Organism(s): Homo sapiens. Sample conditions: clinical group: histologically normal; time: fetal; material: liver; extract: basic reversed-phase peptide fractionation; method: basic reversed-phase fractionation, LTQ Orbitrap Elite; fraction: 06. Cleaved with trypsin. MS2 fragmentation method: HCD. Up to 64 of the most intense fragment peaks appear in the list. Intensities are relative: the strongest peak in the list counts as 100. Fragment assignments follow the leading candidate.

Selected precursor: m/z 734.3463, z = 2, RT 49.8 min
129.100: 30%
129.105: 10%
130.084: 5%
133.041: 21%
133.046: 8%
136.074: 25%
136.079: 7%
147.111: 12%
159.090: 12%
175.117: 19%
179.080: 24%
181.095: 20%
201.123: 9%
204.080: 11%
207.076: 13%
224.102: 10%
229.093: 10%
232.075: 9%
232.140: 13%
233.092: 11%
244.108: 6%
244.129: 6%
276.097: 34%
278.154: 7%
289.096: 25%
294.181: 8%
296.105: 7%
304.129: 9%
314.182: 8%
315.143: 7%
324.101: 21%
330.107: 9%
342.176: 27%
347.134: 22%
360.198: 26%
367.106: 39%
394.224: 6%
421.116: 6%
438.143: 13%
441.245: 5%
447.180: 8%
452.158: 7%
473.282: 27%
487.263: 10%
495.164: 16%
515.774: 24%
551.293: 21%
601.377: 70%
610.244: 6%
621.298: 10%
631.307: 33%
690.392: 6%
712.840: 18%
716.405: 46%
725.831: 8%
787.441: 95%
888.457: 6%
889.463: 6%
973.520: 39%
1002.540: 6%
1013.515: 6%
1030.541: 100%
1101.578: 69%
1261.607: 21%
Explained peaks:
* 175.117 = y1 +R
* 232.140 = y2 +G
* 360.198 = y3 +Q
* 473.282 = y4 +I
* 601.377 = y5 +K
* 716.405 = y6 +D
* 787.441 = y7 +A
* 394.224 = y7^2
* 973.520 = y8 +W
* 487.263 = y8^2
* 1030.541 = y9 +G
* 515.774 = y9^2
* 1101.578 = y10 +A
* 551.293 = y10^2
* 1261.607 = y11 +C(cam)
* 631.307 = y11^2
* 207.076 = b1 +(carb)-Y
* 367.106 = b2 +C(cam)
* 438.143 = b3 +A
* 495.164 = b4 +G
* 1013.515 = y9-NH3
* 179.080 = a1
* 725.831 = precursor-NH3^2
* 204.080 = internal C(cam)A-CO
* 232.075 = internal C(cam)A
* 244.108 = internal GW
* 244.129 = internal DK
* 289.096 = internal C(cam)AG
* 315.143 = internal AGW
* 133.041 = immonium C(cam)
* 136.074 = immonium Y
* 159.090 = immonium W
Rank 1: (carb)-YC(cam)AGWADKIQGR
How sure: firm
Formula: C63H94N20O19S | Error: +3.8 ppm | Matched intensity: 70% | From protein: Aldehyde dehydrogenase 1A1 (ALDH1A1, P00352) | Residues: 132-143 | Precursor neutral mass: 1466.678 Da | Order taken from the database: none